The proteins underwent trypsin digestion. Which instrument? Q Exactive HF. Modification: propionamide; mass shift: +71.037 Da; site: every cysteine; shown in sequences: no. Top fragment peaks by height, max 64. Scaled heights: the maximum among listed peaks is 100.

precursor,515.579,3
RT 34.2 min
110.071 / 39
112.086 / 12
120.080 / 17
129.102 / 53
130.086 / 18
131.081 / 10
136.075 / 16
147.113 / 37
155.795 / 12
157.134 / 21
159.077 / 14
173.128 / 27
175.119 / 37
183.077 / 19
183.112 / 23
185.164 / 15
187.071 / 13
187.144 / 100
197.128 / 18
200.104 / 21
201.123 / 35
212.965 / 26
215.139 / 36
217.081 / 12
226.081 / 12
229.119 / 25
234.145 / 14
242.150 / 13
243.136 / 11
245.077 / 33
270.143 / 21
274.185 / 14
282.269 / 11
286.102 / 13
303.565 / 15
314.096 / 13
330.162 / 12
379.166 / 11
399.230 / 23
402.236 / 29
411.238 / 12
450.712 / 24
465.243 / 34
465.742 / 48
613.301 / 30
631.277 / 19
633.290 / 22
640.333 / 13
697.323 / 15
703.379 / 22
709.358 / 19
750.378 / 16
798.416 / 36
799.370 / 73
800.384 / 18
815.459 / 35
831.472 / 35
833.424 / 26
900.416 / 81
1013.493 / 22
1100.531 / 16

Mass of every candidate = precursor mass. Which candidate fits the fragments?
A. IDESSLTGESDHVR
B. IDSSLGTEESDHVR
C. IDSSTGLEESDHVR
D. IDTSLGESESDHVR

Which one? A, IDESSLTGESDHVR.

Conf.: 99%
Fragment matches:
* 175.119 = y1
* 274.185 = y2
* 411.238 = y3
* 613.301 = y5
* 799.370 = y7
* 900.416 = y8
* 450.712 = y8++
* 1013.493 = y9
* 1100.531 = y10
* 229.119 = b2
* 201.123 = a2
* 330.162 = a3
* 110.071 = Imm-H
* 112.086 = Imm-R-NH3